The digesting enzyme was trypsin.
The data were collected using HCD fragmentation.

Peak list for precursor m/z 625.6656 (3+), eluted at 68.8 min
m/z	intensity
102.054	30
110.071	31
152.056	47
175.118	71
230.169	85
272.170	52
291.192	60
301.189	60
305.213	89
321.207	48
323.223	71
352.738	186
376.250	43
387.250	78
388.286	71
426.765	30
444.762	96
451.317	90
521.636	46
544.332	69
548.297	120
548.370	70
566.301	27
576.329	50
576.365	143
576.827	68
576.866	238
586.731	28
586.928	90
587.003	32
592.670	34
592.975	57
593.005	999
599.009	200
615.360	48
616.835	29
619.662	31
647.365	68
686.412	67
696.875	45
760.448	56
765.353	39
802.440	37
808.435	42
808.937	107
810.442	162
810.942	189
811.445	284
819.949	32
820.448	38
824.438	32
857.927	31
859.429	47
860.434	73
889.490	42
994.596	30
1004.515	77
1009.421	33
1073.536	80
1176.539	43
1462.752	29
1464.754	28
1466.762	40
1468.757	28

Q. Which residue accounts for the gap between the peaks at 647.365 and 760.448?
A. A difference of 113.083 is observed; it matches leucine or isoleucine (L/I), residue mass 113.084.

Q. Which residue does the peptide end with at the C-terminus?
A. R (arginine).

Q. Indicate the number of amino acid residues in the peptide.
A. Its length is 11 residues.

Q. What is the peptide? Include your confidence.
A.
#1 [+304.2071]-AGDVLEDS[+79.9663]PK[+304.2071]R (99%)

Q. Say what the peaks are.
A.
| m/z | ion |
|---|---|
| 593.005 | precursor-98^3+ |
| 352.738 | y3^2+ |
| 548.297 | b3 |
| 444.762 | y5-98^2+ |
| 305.213 | tag ion |
| 1073.536 | b8-98 |
| 387.250 | y4-98^2+ |
| 1004.515 | b7 |
| 175.118 | y1 |
| 647.365 | b4 |
| 760.448 | b5 |
| 615.360 | y8-98^2+ |
| 376.250 | b1 |
| 889.490 | b6 |
| 619.662 | precursor-18^3+ |
| 102.054 | immonium E |

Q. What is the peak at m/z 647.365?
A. The peak at m/z 647.365 comes from b4, that is, the first 4 residues (AGDV), charge 1+.

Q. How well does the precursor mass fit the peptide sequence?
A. The computed m/z is 625.6671; the error is therefore -2.5 ppm.

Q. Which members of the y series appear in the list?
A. y1 and y3.